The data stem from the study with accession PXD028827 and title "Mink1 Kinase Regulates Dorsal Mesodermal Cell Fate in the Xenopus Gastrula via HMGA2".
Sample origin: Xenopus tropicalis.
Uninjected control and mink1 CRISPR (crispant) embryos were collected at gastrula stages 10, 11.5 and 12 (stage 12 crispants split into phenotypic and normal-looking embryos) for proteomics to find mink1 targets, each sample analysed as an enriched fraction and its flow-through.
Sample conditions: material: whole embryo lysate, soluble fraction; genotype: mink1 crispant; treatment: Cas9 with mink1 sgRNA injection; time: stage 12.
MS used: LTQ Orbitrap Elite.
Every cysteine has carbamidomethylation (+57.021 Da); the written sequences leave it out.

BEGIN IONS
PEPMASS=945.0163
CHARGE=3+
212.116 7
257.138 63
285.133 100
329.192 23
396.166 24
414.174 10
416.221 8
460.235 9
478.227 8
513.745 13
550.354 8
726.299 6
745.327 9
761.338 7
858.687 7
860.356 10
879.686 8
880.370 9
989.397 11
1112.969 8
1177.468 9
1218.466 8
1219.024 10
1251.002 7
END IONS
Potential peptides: unassigned
Observed mass: 2832.027 Da